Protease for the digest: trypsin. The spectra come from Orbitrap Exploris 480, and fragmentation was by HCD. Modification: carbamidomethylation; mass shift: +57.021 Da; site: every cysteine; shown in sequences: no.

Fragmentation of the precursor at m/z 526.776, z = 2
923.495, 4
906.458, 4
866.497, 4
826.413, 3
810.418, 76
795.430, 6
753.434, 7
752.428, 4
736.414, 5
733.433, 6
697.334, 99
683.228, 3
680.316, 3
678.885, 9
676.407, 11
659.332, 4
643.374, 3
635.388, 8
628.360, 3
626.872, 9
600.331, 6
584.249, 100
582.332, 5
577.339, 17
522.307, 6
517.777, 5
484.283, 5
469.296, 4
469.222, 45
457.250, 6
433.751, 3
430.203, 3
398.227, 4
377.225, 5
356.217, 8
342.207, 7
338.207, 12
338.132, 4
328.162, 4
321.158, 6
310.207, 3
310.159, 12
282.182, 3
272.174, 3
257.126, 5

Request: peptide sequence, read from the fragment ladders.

A neutral mass of 1051.537 Da follows from the precursor at m/z 526.776 with charge 2+.

y ladder as read from the C-terminus, with water plus a proton (19.018) as the base:
y? 469.222: +450.204 = residues left unassigned
y? 584.249: +115.027 = D
y? 697.334: +113.085 = L/I
y? 810.418: +113.084 = L/I
y? 923.495: +113.077 = L/I
How far from the last y ion to MH+? 129.05 = E

We read the b series from the N-terminus, starting from a proton (1.007):
b? 356.217: +355.210 = residues left unassigned
b? 469.296: +113.079 = L/I

Partial sequence: ELLLD<gap 450.204>. L stands for leucine or isoleucine, which have the same mass.

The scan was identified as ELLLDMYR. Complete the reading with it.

MYR accounts for the 450.204 gap (calc. 450.205).
Its calculated mass is 1051.537 Da, and the precursor gives 1051.537.

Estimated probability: 0.99
Matched peaks:
m/z 321.158: y(2)-NH3
m/z 338.207: b(3)-H2O
m/z 356.217: b(3)
m/z 469.222: y(3)
m/z 469.296: b(4)
m/z 584.249: y(4)
m/z 697.334: y(5)
m/z 810.418: y(6)
m/z 923.495: y(7)